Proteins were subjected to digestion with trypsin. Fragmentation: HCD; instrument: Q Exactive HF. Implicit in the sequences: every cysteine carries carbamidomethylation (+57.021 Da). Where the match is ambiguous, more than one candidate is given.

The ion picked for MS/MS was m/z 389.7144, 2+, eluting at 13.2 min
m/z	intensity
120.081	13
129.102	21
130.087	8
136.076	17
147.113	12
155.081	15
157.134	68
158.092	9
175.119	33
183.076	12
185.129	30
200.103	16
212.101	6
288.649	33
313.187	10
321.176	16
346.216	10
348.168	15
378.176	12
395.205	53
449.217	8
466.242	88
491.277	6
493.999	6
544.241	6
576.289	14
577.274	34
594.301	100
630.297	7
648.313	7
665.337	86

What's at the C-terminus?
Arginine (R)

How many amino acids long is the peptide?
7 residues in total.

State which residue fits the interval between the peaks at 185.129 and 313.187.
Gap of 128.058 observed, consistent with residue mass 128.059 for glutamine (Q).

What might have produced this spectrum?
LAQAGYR [99%]

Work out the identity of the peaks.
136.076 is imm. Y; 157.134 is a2; 158.092 is y1-NH3; 175.119 is y1; 185.129 is b2; 200.103 is AQ internal; 313.187 is b3; 378.176 is y3-NH3; 395.205 is y3; 449.217 is y4-NH3; 466.242 is y4; 577.274 is y5-NH3; 594.301 is y5; 648.313 is y6-NH3; 665.337 is y6